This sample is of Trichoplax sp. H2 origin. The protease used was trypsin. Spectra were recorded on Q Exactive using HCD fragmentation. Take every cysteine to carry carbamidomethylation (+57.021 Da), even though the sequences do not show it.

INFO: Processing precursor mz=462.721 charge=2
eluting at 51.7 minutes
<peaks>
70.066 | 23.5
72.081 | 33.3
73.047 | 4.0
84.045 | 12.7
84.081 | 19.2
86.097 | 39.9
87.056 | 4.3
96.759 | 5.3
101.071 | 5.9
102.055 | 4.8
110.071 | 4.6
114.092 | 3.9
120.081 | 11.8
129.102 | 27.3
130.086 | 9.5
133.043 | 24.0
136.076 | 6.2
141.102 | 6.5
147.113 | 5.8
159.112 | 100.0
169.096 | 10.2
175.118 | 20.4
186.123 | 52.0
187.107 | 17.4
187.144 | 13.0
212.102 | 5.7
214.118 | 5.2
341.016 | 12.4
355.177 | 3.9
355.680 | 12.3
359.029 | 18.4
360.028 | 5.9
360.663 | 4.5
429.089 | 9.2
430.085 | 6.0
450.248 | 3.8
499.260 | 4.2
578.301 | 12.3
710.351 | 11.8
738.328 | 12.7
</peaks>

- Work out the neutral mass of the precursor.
  923.427 Da, from (m/z − 1.00728) × 2.

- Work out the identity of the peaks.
  175.118	y1
450.248	y3
578.301	y4
738.328	y5
187.107	b2
169.096	b2-18
159.112	a2
72.081	immonium V
84.045	immonium Q-17
101.071	immonium Q
120.081	immonium F
133.043	immonium C(cam)

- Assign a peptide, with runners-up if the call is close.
  SVCQQFR [0.95]

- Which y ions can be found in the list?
  y1, y3, y4 and y5.

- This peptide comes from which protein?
  AAA+ ATPase domain-containing protein (TRIADDRAFT_18708, B3RI54, Trichoplax adhaerens), residues 409 to 415.

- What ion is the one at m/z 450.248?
  That peak, m/z 450.248, is y3: the last 3 residues (QFR), charge 1+.